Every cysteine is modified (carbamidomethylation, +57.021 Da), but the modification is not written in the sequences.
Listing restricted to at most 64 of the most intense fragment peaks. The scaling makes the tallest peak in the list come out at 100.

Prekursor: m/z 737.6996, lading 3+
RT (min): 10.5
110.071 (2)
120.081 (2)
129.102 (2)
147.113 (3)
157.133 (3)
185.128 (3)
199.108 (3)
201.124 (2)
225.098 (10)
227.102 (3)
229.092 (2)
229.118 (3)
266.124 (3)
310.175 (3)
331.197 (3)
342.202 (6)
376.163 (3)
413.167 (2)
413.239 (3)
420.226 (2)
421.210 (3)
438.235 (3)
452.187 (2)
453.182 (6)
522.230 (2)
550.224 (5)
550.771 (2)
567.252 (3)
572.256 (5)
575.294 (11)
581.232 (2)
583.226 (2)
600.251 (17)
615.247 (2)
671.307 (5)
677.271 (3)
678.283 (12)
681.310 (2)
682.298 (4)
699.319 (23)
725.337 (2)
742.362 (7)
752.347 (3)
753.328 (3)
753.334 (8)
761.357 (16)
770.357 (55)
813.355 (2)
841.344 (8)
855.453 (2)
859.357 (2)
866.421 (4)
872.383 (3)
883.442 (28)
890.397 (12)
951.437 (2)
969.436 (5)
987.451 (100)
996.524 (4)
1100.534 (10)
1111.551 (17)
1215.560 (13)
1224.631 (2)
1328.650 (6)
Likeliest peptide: SHNNFVAILDLPEGEHQYK (confidence 99%)
Mods: none
Molecular formula: C99H147N27O31
Explained intensity: 91%
Cleavages seen: 15 of 18
Precursor neutral mass: 2210.077 Da
Peak assignments: imm H at 110.071, imm F at 120.081, y1-18 at 129.102, y1 at 147.113, int AI-28 at 157.133, int AI at 185.128, int PE-28 at 199.108, int LD-28 at 201.124, b2 at 225.098, int PE at 227.102, int NN at 229.092, int LD at 229.118, int HQ at 266.124, y2 at 310.175, int ILD at 342.202, int NNF at 376.163, int PEGE at 413.167, int AILD at 413.239, y3-18 at 420.226, y3-17 at 421.210, y3 at 438.235, int GEHQ at 452.187, b4 at 453.182, int PEGEH at 550.224, y9^2 at 550.771, a5 at 572.256, y4 at 575.294, b5-17 at 583.226, b5 at 600.251, int PEGEHQ at 678.283, b6-18 at 681.310, b6-17 at 682.298, b6 at 699.319, a7 at 742.362, b7-18 at 752.347, b7-17 at 753.334, y6 at 761.357, b7 at 770.357, b8-17 at 866.421, y7-18 at 872.383, b8 at 883.442, y7 at 890.397, y8-18 at 969.436, y8 at 987.451, b9 at 996.524, y9 at 1100.534, b10 at 1111.551, y10 at 1215.560, b11 at 1224.631, y11 at 1328.650

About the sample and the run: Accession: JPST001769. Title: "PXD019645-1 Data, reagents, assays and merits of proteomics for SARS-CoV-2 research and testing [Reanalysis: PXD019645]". The proteins were cleaved with trypsin. Data acquired on Orbitrap Fusion Lumos.